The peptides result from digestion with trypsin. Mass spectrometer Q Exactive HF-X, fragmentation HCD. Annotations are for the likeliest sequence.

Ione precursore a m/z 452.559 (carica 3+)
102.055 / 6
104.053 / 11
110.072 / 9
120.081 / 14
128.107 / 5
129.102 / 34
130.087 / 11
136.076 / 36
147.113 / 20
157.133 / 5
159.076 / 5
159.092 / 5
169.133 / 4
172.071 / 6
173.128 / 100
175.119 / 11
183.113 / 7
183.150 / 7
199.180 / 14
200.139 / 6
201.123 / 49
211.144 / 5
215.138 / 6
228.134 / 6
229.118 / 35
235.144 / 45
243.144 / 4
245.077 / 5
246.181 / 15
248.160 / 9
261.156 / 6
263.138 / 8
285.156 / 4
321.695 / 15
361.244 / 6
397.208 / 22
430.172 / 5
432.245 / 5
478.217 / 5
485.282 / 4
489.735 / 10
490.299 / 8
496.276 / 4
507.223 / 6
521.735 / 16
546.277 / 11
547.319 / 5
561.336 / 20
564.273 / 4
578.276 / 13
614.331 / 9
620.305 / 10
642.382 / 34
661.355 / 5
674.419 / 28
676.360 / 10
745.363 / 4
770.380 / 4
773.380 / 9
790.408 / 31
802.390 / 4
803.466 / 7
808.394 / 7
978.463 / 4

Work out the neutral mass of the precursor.
1354.655 Da, from (m/z − 1.00728) × 3.

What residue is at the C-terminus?
Lysine, written K.

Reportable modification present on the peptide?
Yes. Modification list: oxidation on M5.

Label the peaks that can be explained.
147.113 -> y1 +K, 261.156 -> y2 +N, 808.394 -> y6, 478.217 -> y7++ +M[Oxidation], 521.735 -> y8++ +S, 578.276 -> y9++ +I, 201.123 -> b2 +SI, 129.102 -> y1-H2O, 130.087 -> y1-NH3, 243.144 -> y2-H2O, 978.463 -> y8-CH4SO, 489.735 -> y8-CH4SO++, 546.277 -> y9-CH4SO++, 183.113 -> b2-H2O, 173.128 -> a2, 102.055 -> E immonium, 104.053 -> M immonium, 120.081 -> F immonium

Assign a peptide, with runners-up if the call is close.
SIISM[Oxidation]FDRENK - 0.99

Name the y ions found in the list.
y1, y2, y6, y7, y8 and y9.